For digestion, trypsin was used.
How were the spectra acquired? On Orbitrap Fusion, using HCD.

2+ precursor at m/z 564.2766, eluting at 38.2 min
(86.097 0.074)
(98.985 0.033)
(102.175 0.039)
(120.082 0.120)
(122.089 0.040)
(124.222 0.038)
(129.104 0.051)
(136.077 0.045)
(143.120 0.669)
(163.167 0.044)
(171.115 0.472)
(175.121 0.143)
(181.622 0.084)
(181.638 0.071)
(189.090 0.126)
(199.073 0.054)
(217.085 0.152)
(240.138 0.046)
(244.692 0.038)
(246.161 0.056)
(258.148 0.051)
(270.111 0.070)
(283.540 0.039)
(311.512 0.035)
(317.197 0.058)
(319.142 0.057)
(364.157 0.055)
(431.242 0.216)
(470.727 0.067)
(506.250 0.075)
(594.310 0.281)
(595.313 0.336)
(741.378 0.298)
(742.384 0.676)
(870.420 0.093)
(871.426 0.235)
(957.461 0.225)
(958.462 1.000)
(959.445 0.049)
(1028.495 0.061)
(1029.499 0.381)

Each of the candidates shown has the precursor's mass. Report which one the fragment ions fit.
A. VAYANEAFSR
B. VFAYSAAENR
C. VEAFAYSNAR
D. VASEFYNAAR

(D)
Tally of matched b and y ions: 4 for A, 2 for B, 2 for C and 10 for D.

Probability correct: 99%
Peak identities: 120.082 = immonium F, 136.077 = immonium Y, 143.120 = a2, 171.115 = b2, 175.121 = y1, 189.090 = int. SE-CO, 199.073 = int. SE-H2O, 217.085 = int. SE, 240.138 = b3-H2O, 246.161 = y2, 258.148 = b3, 317.197 = y3, 364.157 = int. SEF, 431.242 = y4, 594.310 = y5, 741.378 = y6, 870.420 = y7, 957.461 = y8, 1028.495 = y9